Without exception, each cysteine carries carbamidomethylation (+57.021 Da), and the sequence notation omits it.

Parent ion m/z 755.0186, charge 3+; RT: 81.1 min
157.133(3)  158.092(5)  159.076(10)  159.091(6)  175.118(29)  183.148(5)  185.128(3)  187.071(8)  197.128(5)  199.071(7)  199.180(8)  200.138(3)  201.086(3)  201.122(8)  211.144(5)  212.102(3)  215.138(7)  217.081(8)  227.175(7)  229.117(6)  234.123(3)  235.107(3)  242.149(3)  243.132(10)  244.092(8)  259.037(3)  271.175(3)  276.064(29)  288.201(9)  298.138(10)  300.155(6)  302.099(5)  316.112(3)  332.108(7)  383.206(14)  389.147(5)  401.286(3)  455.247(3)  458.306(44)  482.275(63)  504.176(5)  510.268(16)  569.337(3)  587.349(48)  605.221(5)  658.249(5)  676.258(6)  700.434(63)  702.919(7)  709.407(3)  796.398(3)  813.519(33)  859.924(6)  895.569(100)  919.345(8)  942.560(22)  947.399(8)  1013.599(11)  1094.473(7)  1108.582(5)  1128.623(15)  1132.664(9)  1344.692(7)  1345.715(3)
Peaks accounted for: y1-NH3 (158.092) | int DA-CO (159.076) | y1 (175.118) | int DA (187.071) | int DT-H2O (199.071) | int II-CO (199.180) | int AE (201.086) | int ID-CO (201.122) | int EI-CO (215.138) | int DT (217.081) | int II (227.175) | int ID (229.117) | int EI (243.132) | int NE (244.092) | y2-NH3 (271.175) | b2 (276.064) | y2 (288.201) | int IEG (300.155) | int EDA (316.112) | int SED (332.108) | b3 (389.147) | y3 (401.286) | y4 (458.306) | b4 (504.176) | y5-H2O (569.337) | y5 (587.349) | b5 (605.221) | b6-H2O (658.249) | b6 (676.258) | y6 (700.434) | y7 (813.519) | b8 (919.345) | y8 (942.560) | y9 (1013.599) | y10 (1128.623) | y12 (1344.692)
Assignment: DCIDTANESEDAEIIEGLLR - 99%
PTMs: only the fixed ones
Formula: C92H151N25O39S
Monoisotopic mass: 2262.0322 Da
Intensity explained: 60%
Bond coverage: 16 of 19
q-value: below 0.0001
Source protein: Clathrin heavy chain (PTTT1_LOCUS16093, A0A8J9S6R4)
Neutral mass: 2262.034 Da

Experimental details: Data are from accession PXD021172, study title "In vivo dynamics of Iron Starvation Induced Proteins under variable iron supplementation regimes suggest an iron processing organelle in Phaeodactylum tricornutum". The analysed material came from Phaeodactylum tricornutum. Recorded for this sample: material: cells. Protease: trypsin. Spectra were acquired on Q Exactive Plus.